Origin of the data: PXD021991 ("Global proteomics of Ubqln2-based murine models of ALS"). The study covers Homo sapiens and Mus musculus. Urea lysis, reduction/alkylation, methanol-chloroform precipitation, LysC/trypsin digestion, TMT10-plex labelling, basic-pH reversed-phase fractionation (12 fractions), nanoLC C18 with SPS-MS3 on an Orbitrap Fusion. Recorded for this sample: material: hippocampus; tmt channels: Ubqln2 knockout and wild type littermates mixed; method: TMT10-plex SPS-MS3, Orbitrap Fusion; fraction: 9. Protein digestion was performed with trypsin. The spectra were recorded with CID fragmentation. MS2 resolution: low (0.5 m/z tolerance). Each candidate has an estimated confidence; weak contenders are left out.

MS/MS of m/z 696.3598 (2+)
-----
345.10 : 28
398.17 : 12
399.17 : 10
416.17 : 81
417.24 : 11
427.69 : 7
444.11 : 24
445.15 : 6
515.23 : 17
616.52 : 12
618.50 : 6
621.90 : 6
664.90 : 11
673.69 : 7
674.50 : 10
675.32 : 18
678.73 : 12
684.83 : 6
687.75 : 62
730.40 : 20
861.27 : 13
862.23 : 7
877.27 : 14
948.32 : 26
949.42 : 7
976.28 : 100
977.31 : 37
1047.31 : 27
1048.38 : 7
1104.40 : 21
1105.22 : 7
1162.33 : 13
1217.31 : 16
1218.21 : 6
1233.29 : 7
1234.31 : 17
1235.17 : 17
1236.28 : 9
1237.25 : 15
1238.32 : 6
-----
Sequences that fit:
1. (tmt)-DVATNMDQIR, probability 0.99
Mods: a TMT 6/10/11-plex tag on the N-terminus
Elemental formula: C54[13C]4H99N16[15N]O20S
Monoisotopic mass: 1390.7078 Da
Explained intensity: 61%
Bond coverage: 7 of 9
From protein: SAM and SH3 domain-containing protein 1 (Sash1, P59808)
Residues: 1123-1132
Organism: Mus musculus
Precursor neutral mass: 1390.705 Da
Residues the ladder does not order: T4-N5, I9-R10
Fragment matches:
m/z 345.10: b1+
m/z 398.17: y3-H2O+
m/z 416.17: y3+ or a2+
m/z 444.11: b2+
m/z 445.15: b2+ M+1
m/z 515.23: b3+
m/z 730.40: b5+
m/z 861.27: b6+
m/z 862.23: b6+ M+1
m/z 877.27: y7+
m/z 948.32: y8+
m/z 949.42: y8+ M+1
m/z 976.28: b7+
m/z 977.31: b7+ M+1
m/z 1047.31: y9+
m/z 1048.38: y9+ M+1
m/z 1104.40: b8+
m/z 1105.22: b8+ M+1